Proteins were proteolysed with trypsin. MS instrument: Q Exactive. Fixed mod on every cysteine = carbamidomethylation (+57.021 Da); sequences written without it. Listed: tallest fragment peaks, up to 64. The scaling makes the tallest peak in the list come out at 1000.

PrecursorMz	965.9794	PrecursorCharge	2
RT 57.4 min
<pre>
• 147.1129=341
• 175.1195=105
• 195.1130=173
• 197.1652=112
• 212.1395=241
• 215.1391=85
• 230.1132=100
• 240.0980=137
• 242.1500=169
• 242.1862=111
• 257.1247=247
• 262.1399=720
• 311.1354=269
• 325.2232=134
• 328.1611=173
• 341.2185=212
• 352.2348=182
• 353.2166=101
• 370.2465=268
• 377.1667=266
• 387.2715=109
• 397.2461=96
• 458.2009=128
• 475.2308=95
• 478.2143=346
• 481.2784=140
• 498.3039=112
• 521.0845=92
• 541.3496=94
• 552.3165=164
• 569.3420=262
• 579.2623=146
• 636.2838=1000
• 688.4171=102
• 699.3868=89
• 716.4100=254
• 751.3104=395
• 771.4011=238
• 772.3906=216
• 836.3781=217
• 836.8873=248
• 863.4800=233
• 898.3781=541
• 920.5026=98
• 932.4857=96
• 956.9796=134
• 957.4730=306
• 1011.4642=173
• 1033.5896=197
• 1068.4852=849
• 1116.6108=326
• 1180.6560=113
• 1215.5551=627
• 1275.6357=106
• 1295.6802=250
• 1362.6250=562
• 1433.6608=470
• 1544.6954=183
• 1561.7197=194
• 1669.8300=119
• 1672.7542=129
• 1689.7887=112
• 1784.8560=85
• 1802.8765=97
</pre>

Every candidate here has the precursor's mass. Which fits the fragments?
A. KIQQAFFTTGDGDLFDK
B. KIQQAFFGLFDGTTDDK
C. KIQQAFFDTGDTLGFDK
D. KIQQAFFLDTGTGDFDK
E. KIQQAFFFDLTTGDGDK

Selected: B, KIQQAFFGLFDGTTDDK. Looking at matched b and y ions, we get 17 for A, 28 for B, 17 for C, 18 for D and 17 for E.

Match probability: 99%
What each peak is:
636.2838 → y6
1068.4852 → y10
262.1399 → y2
1215.5551 → y11
1362.6250 → y12
898.3781 → y8
1433.6608 → y13
751.3104 → y7
478.2143 → y4
147.1129 → y1
957.4730 → p-NH3²⁺
370.2465 → b3
377.1667 → y3
569.3420 → b5
716.4100 → b6
1295.6802 → b11
836.8873 → y15-NH3²⁺
257.1247 → internal QQ
863.4800 → b7
1033.5896 → b9
1561.7197 → y14
1544.6954 → y14-NH3
352.2348 → b3-H2O
328.1611 → internal QQA
1011.4642 → y9
242.1500 → internal IQ
552.3165 → b5-NH3
579.2623 → y5
481.2784 → b4-NH3
956.9796 → p-H2O²⁺
1672.7542 → y15-NH3
1669.8300 → b15
1180.6560 → b10
1689.7887 → y15
498.3039 → b4
242.1862 → b2
688.4171 → a6
353.2166 → b3-NH3
920.5026 → b8
1802.8765 → y16
475.2308 → internal QQAF
541.3496 → a5
699.3868 → b6-NH3
1784.8560 → b16